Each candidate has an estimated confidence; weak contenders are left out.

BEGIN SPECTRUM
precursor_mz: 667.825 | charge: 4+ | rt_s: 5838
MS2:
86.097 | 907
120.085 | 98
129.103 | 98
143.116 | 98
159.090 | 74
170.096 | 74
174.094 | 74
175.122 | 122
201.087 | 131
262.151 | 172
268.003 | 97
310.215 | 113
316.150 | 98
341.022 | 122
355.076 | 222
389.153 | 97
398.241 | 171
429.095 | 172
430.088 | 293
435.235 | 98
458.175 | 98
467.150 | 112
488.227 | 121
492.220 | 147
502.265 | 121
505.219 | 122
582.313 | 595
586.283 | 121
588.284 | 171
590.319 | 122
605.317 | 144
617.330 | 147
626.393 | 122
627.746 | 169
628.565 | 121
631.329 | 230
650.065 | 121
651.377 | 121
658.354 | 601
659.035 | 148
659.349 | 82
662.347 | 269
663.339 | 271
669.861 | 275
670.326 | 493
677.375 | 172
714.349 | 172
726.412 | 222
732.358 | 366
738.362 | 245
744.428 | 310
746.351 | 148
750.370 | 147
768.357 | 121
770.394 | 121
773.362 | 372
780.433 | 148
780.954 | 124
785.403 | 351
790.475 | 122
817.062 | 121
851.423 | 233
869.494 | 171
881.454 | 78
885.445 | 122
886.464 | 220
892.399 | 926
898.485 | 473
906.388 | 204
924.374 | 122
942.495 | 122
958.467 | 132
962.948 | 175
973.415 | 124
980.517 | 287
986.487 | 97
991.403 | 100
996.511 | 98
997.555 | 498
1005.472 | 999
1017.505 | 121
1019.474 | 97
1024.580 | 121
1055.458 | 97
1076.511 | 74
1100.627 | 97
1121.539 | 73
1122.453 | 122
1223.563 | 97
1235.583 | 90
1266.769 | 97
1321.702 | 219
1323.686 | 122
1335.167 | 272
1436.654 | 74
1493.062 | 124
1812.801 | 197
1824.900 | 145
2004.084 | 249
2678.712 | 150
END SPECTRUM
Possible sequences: {"TYGLPVLLTNC(+57.02)SNNYGPFHFPEK": "fair", "TYGLPVLITNC(+57.02)SNNYGPFHFPEK": "speculative"}
I/L variants: identical fragment masses.
Explained peaks under the best match: Imm-L/I (86.097), y(1)-H2O (129.103), y(4)-H2O (502.265), b(7)-H2O (726.412), b(7) (744.428), y(15) 2+ (906.388), y(8) (958.467), y(17) 2+ (1019.474), y(9) (1121.539), y(10) (1235.583), y(12) (1436.654)

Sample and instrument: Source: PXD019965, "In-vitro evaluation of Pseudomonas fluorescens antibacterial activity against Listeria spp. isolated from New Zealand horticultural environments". The sample originates from Pseudomonas fluorescens. Sample conditions: material: cells; medium: BHI broth; time: 24 h growth; extract: whole-cell lysate, tryptic digest. Protein cleavage by trypsin. MS/MS acquired on TripleTOF 6600.